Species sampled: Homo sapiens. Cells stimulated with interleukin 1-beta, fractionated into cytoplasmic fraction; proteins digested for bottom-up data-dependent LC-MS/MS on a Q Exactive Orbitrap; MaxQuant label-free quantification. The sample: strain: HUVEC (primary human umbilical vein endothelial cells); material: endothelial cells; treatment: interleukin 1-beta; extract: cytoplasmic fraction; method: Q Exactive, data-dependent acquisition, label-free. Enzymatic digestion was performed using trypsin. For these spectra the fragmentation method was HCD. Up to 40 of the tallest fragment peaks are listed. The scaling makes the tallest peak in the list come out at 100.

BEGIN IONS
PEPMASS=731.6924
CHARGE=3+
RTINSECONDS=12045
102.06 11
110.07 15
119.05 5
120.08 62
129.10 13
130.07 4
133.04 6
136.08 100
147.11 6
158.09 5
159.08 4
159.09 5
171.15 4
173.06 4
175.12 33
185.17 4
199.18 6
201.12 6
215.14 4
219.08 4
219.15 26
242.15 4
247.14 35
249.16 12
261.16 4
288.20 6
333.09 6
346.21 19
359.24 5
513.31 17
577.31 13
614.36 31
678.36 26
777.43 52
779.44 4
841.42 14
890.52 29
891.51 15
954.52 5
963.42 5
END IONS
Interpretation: FVVVC[Carbamidomethyl]GDGEYIIYTAM[Oxidation]ALR
Chance of being right: 99%
Modifications: carbamidomethylation on C5 and oxidation on M16 | Formula: C99H153N23O29S2 | Calculated monoisotopic mass: 2192.0646 Da | Precursor mass error: -4.2 ppm | Bonds covered: 10 of 18 | Stretches of unproven order: F1-V2, V4-E9, Y10-I11, A15-M16
Annotation: immonium E at 102.06; immonium F at 120.08; immonium C(cam) at 133.04; immonium Y at 136.08; y1-NH3 at 158.09; internal GD at 173.06; y1 at 175.12; internal AM[Oxidation] at 219.08; a2 at 219.15; b2 at 247.14; y2 at 288.20; internal C[Carbamidomethyl]GD at 333.09; b3 at 346.21; y3 at 359.24; y5-CH4SO at 513.31; y5 at 577.31; y6-CH4SO at 614.36; y6 at 678.36; y7-CH4SO at 777.43; y7 at 841.42; y8 at 954.52; b9 at 963.42